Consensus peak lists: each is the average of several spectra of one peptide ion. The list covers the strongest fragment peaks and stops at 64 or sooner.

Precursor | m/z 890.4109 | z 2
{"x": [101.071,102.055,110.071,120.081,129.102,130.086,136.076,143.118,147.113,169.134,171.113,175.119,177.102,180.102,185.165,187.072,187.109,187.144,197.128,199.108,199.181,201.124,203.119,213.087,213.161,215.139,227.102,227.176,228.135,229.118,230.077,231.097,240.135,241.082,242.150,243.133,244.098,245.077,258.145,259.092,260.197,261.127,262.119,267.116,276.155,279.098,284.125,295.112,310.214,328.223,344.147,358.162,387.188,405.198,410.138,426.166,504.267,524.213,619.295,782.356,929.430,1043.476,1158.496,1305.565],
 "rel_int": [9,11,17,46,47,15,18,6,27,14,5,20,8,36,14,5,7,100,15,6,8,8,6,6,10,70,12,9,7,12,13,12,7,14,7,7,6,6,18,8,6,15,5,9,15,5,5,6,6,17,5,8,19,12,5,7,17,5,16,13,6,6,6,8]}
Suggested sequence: TLLM[+15.9949]FDNFYDVEEK
Certainty: 99%
Explained intensity: 74%
Source protein: Aconitate hydratase B (acnB, P36683)
Organism: Escherichia coli
Stretches of unproven order: T1-L2
Peak identities:
* 102.055 = imm. E
* 120.081 = imm. F
* 129.102 = y1-H2O
* 130.086 = y1-NH3
* 136.076 = imm. Y
* 147.113 = y1
* 187.144 = a2
* 197.128 = b2-H2O
* 199.181 = internal-LL-CO
* 201.124 = internal-VE-CO
* 215.139 = b2
* 227.176 = internal-LL
* 229.118 = internal-VE
* 230.077 = internal-DN
* 231.097 = internal-EE-CO
* 241.082 = internal-EE-H2O
* 258.145 = y2-H2O
* 259.092 = internal-EE
* 261.127 = internal-LM[+15.9949]
* 262.119 = internal-NF
* 267.116 = internal-M[+15.9949]F-CO
* 276.155 = y2
* 279.098 = internal-YD
* 295.112 = internal-M[+15.9949]F
* 310.214 = b3-H2O
* 328.223 = b3
* 344.147 = internal-DVE
* 358.162 = internal-VEE
* 387.188 = y3-H2O
* 405.198 = y3
* 410.138 = internal-M[+15.9949]FD
* 426.166 = internal-FYD
* 504.267 = y4
* 524.213 = internal-FDNF
* 619.295 = y5
* 782.356 = y6
* 929.430 = y7
* 1043.476 = y8
* 1158.496 = y9
* 1305.565 = y10

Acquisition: Origin (species): Escherichia coli. How were the ions fragmented? By HCD.